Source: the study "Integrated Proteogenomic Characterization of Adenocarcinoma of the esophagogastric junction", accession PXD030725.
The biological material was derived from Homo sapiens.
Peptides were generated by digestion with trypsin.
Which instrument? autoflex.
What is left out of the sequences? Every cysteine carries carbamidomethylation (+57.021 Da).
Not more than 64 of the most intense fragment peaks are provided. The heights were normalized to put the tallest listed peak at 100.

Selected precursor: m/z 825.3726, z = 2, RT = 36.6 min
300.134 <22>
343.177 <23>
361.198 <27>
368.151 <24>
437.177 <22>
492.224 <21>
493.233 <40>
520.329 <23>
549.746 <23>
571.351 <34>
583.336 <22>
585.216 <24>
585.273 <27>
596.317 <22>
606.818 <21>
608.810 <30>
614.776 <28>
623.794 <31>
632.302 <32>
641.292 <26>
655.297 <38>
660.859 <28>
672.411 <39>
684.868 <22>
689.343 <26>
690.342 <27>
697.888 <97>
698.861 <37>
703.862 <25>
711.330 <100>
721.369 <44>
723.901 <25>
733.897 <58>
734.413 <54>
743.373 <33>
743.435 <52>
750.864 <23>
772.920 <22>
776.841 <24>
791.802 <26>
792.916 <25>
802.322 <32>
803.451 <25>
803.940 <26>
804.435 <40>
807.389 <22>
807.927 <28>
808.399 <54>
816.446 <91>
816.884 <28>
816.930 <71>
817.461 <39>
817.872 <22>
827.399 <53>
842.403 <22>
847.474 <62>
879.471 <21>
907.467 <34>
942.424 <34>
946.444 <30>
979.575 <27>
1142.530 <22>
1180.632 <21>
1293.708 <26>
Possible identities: {"PMAAHEASSLYSEEK": "65%"}
Peaks accounted for:
b3: 300.13
y4: 492.22
y5: 655.30
y13++: 711.33
y14++: 776.84
y8: 942.42
y10: 1142.53